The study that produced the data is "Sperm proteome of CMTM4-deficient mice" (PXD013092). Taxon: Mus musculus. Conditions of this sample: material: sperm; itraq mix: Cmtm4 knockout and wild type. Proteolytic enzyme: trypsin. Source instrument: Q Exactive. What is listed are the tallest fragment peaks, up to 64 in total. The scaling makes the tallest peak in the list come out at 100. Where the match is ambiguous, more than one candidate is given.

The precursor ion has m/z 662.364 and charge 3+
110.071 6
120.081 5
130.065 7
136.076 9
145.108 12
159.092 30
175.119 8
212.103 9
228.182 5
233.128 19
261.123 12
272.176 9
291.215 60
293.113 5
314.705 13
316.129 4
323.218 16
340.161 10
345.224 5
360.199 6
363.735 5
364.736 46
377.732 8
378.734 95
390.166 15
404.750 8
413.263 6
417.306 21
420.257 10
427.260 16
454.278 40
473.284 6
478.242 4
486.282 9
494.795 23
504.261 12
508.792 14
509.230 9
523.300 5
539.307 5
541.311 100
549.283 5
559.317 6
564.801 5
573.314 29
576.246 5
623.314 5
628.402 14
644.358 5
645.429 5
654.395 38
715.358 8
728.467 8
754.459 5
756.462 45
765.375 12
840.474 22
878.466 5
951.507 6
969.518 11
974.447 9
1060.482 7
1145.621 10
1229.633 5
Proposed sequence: [iTRAQ4plex]-K[iTRAQ4plex]PNQPYEWISYK[iTRAQ4plex]
Estimated confidence: 99%
Not ruled out: none found
Chemical formula: C86[13C]9H141N20[15N]3O23
Calculated monoisotopic mass: 1984.0784 Da
Precursor neutral mass: 1984.070 Da
Stretches of unproven order: P2-N3
Annotation: y1 at 291.215, y2 at 454.278, y3 at 541.311, y4 at 654.395, y5 at 840.474, y6 at 969.518, y8 at 1229.633, b1 at 417.306, b3 at 628.402, b3(2+) at 314.705, b4 at 756.462, b4(2+) at 378.734, b5(2+) at 427.260, b6(2+) at 508.792, b7 at 1145.621, b7(2+) at 573.314, y3-H2O at 523.300, y6-H2O at 951.507, b7-NH3(2+) at 564.801, a4 at 728.467, internal PN at 212.103, internal PY-CO at 233.128, internal PY at 261.123, internal YE at 293.113, internal EW at 316.129, internal PNQ at 340.161, internal PYE at 390.166, internal PYEW at 576.246, imm Y at 136.076, imm W at 159.092, intact tag at 145.108